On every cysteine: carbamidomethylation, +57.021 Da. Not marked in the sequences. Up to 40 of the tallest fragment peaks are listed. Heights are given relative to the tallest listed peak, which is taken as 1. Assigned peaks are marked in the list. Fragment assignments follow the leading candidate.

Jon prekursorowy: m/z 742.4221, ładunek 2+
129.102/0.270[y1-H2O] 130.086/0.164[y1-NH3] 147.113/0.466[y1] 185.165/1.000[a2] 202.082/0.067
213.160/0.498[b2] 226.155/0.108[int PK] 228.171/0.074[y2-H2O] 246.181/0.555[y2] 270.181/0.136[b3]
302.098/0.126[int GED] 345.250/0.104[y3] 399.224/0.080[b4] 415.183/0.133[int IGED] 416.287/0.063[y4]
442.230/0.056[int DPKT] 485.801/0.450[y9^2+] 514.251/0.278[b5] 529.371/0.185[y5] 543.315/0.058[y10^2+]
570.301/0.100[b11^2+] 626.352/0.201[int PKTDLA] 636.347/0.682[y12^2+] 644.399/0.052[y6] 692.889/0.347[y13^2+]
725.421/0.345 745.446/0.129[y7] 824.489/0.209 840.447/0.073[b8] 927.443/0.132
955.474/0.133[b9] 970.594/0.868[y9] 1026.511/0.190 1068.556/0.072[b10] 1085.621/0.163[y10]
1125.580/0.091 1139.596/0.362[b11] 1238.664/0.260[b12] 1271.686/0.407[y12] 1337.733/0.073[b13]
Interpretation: VIGEDPKTDLAVVK 0.99
Molecular formula: C66H114N16O22 | Share of listed intensity explained: 89% | Backbone bonds with an ion: 12 of 13 | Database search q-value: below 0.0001 | Source protein: Periplasmic serine endoprotease (SMUL_1965, A0AA86ALV4) | Position in protein: 139-152 | Taxon: Sulfurospirillum multivorans

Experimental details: Organisms in this study: Sulfurospirillum multivorans and Sulfurospirillum cavolei NBRC 109482. Recorded for this sample: material: cells; extract: crude extract, short SDS gel cleanup. Protease used: trypsin. Which instrument and fragmentation? Orbitrap Fusion and HCD.